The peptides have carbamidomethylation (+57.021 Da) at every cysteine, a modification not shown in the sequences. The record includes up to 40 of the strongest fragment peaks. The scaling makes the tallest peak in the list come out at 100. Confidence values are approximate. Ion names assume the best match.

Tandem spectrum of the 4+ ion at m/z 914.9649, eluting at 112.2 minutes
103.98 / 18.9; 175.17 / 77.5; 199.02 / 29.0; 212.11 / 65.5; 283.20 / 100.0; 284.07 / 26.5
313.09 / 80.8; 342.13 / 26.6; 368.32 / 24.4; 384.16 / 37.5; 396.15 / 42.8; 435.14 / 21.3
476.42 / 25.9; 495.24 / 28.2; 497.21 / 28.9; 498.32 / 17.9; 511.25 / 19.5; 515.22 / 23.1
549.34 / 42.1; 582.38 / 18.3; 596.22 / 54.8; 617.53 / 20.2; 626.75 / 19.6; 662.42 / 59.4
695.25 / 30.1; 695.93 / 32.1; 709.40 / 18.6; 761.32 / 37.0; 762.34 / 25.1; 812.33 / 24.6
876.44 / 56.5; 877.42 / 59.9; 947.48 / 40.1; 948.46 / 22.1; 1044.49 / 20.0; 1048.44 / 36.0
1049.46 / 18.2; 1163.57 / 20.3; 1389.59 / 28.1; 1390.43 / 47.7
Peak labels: 175.17 y1 +R, 435.14 y3 +IF, 549.34 y4 +N, 662.42 y5 +L, 761.32 y6 +V, 876.44 y7 +D, 947.48 y8 +A, 1048.44 y9 +T, 1163.57 y10 +D, 582.38 y10++, 1389.59 y12 +PE, 695.25 y12++, 515.22 b5, 812.33 b8 +PSL, 396.15 b4-H2O, 497.21 b5-H2O, 103.98 Imm-M, 948.46 y8 M+1, 1049.46 y9 M+1
Proposed peptide: AMPNTPSLVNAGMTSVTPNALVTPEDTADVLNIFR
Reliability: highly likely
Alternatives: none
Precursor mass error: +2.2 ppm
Explained intensity: 45%
Bonds covered: 12 of 34
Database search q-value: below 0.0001
Measured neutral mass: 3655.830 Da

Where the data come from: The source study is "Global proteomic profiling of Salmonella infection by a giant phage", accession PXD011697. Taxonomy: Salmonella phage SPN3US. Conditions of this sample: material: cells; medium: M9CA medium with glucose. The protease here was trypsin. Acquired on Orbitrap Fusion Lumos. Expect fragment mass errors of up to 0.5 m/z.